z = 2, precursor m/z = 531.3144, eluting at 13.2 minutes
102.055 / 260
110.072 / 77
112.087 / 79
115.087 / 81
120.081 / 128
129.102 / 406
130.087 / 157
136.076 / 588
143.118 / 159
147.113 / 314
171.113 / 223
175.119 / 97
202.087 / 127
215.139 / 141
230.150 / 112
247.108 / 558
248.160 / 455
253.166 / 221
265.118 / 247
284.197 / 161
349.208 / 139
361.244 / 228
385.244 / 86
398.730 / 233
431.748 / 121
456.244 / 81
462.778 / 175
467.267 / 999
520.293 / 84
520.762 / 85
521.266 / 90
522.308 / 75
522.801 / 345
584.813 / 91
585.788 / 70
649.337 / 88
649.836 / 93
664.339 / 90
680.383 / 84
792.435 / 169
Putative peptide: LRAAERFAK
Estimated probability: 90%
Molecular formula: C47H80N16O12
Calculated mass: 1060.6142 Da
Error: +0.1 ppm
Share of listed intensity explained: 30%
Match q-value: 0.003
Protein match: Staphylococcal nuclease domain-containing protein 1 (Snd1, Q78PY7)
Species: Mus musculus
Neutral mass: 1060.614 Da
Peak annotations:
147.113  y1
792.435  y7
349.208  b6(2+)
129.102  y1-H2O
130.087  y1-NH3
253.166  b2-NH3
680.383  b6-NH3
522.308  precursor-H2O(2+)
522.801  precursor-NH3(2+)
102.055  immonium E
112.087  immonium R-NH3
120.081  immonium F

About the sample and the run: Species of origin: Mus musculus. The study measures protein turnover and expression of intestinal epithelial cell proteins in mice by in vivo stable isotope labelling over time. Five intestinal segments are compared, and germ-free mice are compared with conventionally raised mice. The sample: fraction: SAX fraction pH 11. enzyme=trypsin. Ion dissociation was performed by HCD.